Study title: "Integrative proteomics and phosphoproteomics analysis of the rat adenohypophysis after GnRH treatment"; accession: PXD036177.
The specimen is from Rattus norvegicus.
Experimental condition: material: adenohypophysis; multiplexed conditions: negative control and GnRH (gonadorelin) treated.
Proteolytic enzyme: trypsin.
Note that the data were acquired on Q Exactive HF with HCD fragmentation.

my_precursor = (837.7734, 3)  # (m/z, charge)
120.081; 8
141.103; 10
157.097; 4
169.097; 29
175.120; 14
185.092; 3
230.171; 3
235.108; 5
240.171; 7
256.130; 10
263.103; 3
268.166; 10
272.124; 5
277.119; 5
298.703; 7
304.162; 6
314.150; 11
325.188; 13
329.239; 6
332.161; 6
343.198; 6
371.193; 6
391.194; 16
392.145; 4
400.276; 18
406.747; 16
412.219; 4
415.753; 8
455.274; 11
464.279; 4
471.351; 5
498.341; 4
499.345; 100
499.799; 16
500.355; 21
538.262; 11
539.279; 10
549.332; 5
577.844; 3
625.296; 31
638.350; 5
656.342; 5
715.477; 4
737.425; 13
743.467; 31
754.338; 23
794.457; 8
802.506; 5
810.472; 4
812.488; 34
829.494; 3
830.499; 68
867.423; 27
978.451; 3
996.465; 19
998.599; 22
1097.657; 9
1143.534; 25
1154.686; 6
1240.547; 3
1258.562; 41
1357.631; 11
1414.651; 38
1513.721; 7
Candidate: [+229.1629]-VAVPFSPAVGVDFELESFSER - 0.99
Modifications: a TMT 6/10/11-plex tag on the N-terminus
Share of listed intensity explained: 82%
Bond coverage: 18 of 20
Protein match: Carboxypeptidase E (Cpe, P15087)
Organism: Rattus norvegicus
Measured neutral mass: 2510.298 Da
Stretches of unproven order: P4-F5, P7-A8
Peak identities: 120.081 -> F immonium, 141.103 -> int. PA-CO, 157.097 -> int. VG, 169.097 -> int. PA, 175.120 -> y1, 185.092 -> int. SP, 230.171 -> whole tag, 235.108 -> int. FS, 256.130 -> int. SPA, 263.103 -> int. DF, 268.166 -> int. AVP, 272.124 -> int. GVD, 277.119 -> int. FE, 304.162 -> y2, 314.150 -> int. PFS-H2O, 325.188 -> int. PAVG, 329.239 -> b1, 332.161 -> int. PFS, 371.193 -> int. VGVD, 391.194 -> y3, 392.145 -> int. DFE, 400.276 -> b2, 471.351 -> a3, 499.345 -> b3, 538.262 -> y4, 625.296 -> y5, 715.477 -> a5, 743.467 -> b5, 754.338 -> y6, 802.506 -> a6, 812.488 -> b6-H2O, 830.499 -> b6, 867.423 -> y7, 978.451 -> y8-H2O, 996.465 -> y8, 998.599 -> b8, 1097.657 -> b9, 1143.534 -> y9, 1154.686 -> b10, 1240.547 -> y10-H2O, 1258.562 -> y10, 1357.631 -> y11, 1414.651 -> y12, 1513.721 -> y13